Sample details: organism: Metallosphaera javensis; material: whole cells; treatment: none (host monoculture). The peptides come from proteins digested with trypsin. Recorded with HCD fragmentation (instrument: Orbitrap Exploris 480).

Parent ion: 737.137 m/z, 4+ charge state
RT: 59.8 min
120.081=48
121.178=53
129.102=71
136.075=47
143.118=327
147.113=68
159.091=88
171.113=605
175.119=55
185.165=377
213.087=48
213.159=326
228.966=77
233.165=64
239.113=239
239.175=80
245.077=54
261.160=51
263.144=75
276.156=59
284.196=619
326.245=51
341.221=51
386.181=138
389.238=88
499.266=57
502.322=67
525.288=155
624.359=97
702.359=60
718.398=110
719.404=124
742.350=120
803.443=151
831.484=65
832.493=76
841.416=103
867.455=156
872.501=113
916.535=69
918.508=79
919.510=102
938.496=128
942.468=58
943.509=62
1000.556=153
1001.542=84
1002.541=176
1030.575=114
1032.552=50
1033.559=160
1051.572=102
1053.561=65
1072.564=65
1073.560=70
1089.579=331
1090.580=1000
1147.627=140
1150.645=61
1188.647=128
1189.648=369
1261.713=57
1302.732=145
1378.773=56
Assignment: THFIQDVTPDLDGKEVVLAGWVHNVR (99%)
PTMs: none; Chemical formula: C133H205N37O39; Intensity explained: 28%; Bonds covered: 14 of 25; Order not fixed by the main ion series: T1-H2, Q5-D6, P9-K14, E15-V16, G20-W21, H23-V25
Fragment annotation: imm(F) 120.081 | imm(W) 159.091 | y_1 175.119 | b_2 239.113 | y_4++ 263.144 | internal VLA 284.196 | b_3 386.181 | b_4 499.266 | y_4 525.288 | y_5 624.359 | b_6 742.350 | b_7 841.416 | y_7 867.455 | y_8 938.496 | b_8 942.468 | y_18++ 1002.541 | y_9 1051.572 | y_10 1150.645 | y_12 1378.773